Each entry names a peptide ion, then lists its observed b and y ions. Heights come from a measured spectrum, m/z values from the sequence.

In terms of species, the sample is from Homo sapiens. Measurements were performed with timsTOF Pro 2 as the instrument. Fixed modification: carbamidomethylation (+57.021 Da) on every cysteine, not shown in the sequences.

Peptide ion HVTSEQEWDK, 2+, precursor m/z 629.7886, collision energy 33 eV
338.182;18 b3
425.214;36 b4
448.219;51 y3
554.257;53 b5
577.262;27 y4
682.315;12 b6
705.320;18 y5
811.358;73 b7
834.363;21 y6
921.395;34 y7
997.437;6 b8
1022.443;100 y8
1112.464;20 b9
1121.511;14 y9

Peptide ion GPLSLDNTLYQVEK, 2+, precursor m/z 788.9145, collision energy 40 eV
276.155;39 y2
355.198;20 b4
375.224;22 y3
503.282;100 y4
583.309;19 b6
666.346;41 y5
697.352;28 b7
779.430;15 y6
798.399;18 b8
880.477;25 y7
911.483;33 b9
1074.547;24 b10
1109.547;25 y9
1202.605;30 b11
1222.631;22 y10
1422.747;9 y12

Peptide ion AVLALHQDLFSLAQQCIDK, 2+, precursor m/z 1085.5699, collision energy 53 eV
355.234;79 b4
375.224;44 y3
468.318;95 b5
535.254;71 y4
605.377;67 b6
791.372;100 y6
848.462;66 b8
862.409;56 y7
975.493;25 y8
1062.525;75 y9
1108.615;58 b10
1209.593;92 y10
1702.822;80 y14

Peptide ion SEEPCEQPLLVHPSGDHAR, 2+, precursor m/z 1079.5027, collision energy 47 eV
383.215;100 y3
603.208;18 b5
739.348;82 y7
876.407;86 y8
975.476;39 y9
1298.696;58 y12
1419.657;65 b12

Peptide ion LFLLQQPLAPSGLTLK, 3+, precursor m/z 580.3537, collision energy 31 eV
615.386;100 b5
715.435;75 y7
743.445;61 b6
786.472;68 y8
996.609;42 y10